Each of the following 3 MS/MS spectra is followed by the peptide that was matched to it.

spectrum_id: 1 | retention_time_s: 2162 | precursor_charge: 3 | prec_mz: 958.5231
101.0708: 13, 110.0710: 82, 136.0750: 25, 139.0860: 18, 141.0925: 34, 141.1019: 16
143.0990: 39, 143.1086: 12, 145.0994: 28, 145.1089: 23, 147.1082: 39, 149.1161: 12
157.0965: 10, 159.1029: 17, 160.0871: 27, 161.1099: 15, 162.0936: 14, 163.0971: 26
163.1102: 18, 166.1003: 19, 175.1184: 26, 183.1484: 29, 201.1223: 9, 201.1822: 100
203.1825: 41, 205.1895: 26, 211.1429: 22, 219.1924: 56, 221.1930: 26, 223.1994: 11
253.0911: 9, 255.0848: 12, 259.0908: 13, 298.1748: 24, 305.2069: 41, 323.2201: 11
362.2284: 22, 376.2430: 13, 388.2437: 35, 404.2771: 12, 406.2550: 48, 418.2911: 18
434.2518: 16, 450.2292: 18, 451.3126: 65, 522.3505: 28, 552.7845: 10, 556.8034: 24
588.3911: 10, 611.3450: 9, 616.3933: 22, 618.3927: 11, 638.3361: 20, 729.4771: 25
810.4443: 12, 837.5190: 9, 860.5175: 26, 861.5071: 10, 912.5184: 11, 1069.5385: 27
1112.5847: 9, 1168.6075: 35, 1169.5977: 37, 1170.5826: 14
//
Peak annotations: 110.0710 -> immonium H; 136.0750 -> immonium Y; 406.2550 -> b1; 451.3126 -> y1; 522.3505 -> y2; 556.8034 -> b7^2+; 588.3911 -> a3; 616.3933 -> b3; 638.3361 -> b8^2+; 729.4771 -> b4; 837.5190 -> y5; 860.5175 -> b5; 1069.5385 -> b17^2+; 1112.5847 -> b7
Best match: (itraq8)-TPIIMHDYLTGGFTANTTLAK(itraq8) 99%
Calculated mass: 2872.5618 Da
Neutral mass: 2872.547 Da
Residues whose order the peaks leave open: P2-I3, H6-D7, L9-N16, T18-L19

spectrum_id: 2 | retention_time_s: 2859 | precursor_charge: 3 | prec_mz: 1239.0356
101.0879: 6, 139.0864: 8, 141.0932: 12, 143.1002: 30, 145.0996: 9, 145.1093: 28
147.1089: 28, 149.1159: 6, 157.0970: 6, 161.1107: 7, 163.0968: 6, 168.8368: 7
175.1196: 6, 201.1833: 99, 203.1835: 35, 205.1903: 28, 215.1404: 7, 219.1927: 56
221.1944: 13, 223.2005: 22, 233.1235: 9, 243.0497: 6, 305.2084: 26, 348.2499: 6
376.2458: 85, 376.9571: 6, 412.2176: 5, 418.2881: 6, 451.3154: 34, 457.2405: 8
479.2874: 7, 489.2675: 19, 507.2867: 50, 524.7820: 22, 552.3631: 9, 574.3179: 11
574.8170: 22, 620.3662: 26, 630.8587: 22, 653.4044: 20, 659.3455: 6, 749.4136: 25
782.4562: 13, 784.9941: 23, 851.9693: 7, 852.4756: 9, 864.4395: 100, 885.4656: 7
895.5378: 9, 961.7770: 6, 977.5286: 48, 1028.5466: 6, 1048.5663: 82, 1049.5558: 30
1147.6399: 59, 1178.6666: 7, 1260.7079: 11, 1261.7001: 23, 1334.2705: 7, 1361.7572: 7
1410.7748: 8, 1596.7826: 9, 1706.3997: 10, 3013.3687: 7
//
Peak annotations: 305.2084 -> cleaved tag; 348.2499 -> a1; 376.2458 -> b1; 451.3154 -> y1; 479.2874 -> a2; 507.2867 -> b2; 552.3631 -> y2; 620.3662 -> b3; 653.4044 -> y3; 749.4136 -> b4; 782.4562 -> y4; 784.9941 -> y9^2+; 864.4395 -> b5; 895.5378 -> y5; 977.5286 -> b6; 1048.5663 -> b7; 1147.6399 -> b8; 1260.7079 -> b9; 1334.2705 -> y20^2+; 1361.7572 -> b10; 1410.7748 -> b22^2+
Best match: (itraq8)-AMLEDIAVLTGGQVISEDAGLK(itraq8)LETTK(itraq8) 99%
Calculated mass: 3714.0893 Da
Neutral mass: 3714.085 Da
Residues whose order the peaks leave open: G11-D18, A19-K22

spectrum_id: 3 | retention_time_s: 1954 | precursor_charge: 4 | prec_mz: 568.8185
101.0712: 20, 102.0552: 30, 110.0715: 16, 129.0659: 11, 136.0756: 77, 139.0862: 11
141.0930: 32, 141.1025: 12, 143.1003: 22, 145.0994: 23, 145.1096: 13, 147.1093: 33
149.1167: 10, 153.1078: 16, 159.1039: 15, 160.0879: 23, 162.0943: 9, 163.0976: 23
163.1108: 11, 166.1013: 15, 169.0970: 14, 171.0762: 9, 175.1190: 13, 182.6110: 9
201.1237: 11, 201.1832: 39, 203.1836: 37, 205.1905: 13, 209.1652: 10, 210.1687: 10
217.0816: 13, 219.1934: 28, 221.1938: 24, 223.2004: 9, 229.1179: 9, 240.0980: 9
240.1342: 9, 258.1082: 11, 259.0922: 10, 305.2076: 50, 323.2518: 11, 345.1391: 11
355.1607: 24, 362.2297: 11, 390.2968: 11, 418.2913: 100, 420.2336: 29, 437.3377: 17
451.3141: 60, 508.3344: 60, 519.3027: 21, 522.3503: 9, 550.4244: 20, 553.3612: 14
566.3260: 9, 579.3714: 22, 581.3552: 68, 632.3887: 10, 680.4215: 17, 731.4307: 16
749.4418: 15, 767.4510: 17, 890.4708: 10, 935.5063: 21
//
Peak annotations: 101.0712 -> immonium Q; 102.0552 -> immonium E; 136.0756 -> immonium Y; 240.1342 -> int. PAA; 258.1082 -> int. AAD; 305.2076 -> cleaved tag; 345.1391 -> int. SEQ; 355.1607 -> int. PAAD; 390.2968 -> a1; 418.2913 -> b1; 451.3141 -> y1; 508.3344 -> y2; 553.3612 -> a2; 579.3714 -> y3; 581.3552 -> b2; 680.4215 -> y4; 731.4307 -> b4-H2O; 749.4418 -> b4; 767.4510 -> y5; 935.5063 -> b6
Best match: (itraq8)-IYPAADLSEQISTAGK(itraq8) 99%
Calculated mass: 2271.2572 Da
Neutral mass: 2271.245 Da
Residues whose order the peaks leave open: P3-A4, A5-D6, L7-I11

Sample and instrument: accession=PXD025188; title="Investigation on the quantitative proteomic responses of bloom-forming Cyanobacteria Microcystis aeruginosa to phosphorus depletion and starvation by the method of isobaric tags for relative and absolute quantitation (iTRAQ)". Taxon: Microcystis aeruginosa. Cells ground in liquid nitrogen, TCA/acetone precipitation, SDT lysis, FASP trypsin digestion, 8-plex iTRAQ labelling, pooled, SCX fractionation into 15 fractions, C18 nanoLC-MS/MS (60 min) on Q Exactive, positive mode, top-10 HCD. Sample details: strain: FACHB-905; material: cells; medium: BG-11 with varied phosphorus; time: 7 days; mixed conditions: phosphorus 5.4 mg/L (2 replicates), 0.054 mg/L (3 replicates), 0 mg/L (3 replicates); fraction: SCX fraction 9. Digested with trypsin. The spectra come from Q Exactive HF, and fragmentation was by HCD.